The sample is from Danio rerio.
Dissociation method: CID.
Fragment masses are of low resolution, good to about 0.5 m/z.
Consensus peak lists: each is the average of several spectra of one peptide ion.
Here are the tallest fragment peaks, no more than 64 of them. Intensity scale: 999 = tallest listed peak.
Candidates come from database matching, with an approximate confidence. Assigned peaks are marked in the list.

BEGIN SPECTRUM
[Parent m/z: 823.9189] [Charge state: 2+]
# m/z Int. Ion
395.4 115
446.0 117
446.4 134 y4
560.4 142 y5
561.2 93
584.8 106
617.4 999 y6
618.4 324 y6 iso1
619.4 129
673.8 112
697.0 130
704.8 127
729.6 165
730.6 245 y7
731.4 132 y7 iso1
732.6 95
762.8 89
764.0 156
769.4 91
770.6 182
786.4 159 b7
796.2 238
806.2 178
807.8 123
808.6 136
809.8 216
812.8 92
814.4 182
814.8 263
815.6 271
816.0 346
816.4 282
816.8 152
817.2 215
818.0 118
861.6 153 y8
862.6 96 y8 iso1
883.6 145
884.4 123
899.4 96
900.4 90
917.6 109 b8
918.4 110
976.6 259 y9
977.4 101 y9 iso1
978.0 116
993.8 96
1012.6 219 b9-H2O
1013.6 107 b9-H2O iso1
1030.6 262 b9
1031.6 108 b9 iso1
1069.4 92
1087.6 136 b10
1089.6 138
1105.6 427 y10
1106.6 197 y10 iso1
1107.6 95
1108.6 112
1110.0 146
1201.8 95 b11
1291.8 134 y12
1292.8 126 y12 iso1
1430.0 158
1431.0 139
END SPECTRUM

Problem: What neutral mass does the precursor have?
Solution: Neutral mass: 1645.823 Da; formula: (m/z − 1.00728) × 2.

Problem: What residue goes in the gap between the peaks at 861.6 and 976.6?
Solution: The spacing comes out at 115.0. That corresponds to aspartate (D), residue mass 115.0.

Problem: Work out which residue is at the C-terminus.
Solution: Lysine (K).

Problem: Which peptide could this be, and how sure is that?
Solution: LLESVEDMLGNDIAK
Certainty: 99%

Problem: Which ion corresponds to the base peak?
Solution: The peak at m/z 617.4 belongs to y6, i.e. the last 6 residues (GNDIAK), charge 1+.

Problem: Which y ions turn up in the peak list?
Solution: y4, y5, y6, y7, y8, y9, y10 and y12.

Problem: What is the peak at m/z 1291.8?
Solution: m/z 1291.8 is identified as y12, representing the last 12 residues (SVEDMLGNDIAK), charge 1+.

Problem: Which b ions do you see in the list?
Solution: b7, b8, b9, b10 and b11.